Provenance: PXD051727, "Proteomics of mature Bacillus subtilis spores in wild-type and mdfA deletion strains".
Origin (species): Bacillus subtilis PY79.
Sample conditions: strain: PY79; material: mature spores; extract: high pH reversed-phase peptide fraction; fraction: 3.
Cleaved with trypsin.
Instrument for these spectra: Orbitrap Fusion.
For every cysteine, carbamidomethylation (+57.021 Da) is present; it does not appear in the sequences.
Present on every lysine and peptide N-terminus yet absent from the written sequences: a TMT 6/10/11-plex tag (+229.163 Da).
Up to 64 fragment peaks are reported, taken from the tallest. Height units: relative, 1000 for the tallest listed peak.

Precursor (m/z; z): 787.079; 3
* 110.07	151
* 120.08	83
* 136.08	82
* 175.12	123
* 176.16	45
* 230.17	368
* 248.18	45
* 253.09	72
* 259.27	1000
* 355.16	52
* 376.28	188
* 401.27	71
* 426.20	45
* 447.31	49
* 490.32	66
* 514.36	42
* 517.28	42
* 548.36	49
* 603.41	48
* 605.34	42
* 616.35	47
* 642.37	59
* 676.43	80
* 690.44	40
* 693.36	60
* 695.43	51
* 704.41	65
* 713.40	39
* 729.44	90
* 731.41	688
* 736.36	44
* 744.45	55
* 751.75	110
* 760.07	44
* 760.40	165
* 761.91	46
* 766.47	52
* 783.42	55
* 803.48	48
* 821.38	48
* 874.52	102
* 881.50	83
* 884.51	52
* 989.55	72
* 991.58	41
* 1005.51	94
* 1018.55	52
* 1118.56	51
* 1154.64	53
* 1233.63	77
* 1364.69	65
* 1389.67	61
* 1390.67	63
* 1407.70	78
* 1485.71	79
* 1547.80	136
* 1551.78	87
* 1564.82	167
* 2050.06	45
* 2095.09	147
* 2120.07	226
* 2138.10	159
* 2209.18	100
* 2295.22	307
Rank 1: PSVESFELDHN(+0.98)AVVAPYVR
Probability: 98%
Calculated monoisotopic mass: 2358.2059 Da
Source protein: S-ribosylhomocysteine lyase (luxS, O34667)
Position in protein: 2-20
Protein's organism: Bacillus subtilis
Precursor neutral mass: 2358.215 Da
Stretches of unproven order: P1-E4, S5-E7, L8-D9, A15-V18
Assigned peaks: Imm-H at 110.07 | Imm-F at 120.08 | Imm-Y at 136.08 | y1+ at 175.12 | cleaved tag at 230.17 | y4-NH3+ at 517.28 | y5+ at 605.34 | b4+ at 642.37 | y6+ at 704.41 | y7+ at 803.48 | y8+ at 874.52 | y9+ at 989.55 | b7+ at 1005.51 | b9+ at 1233.63 | b11+ at 1485.71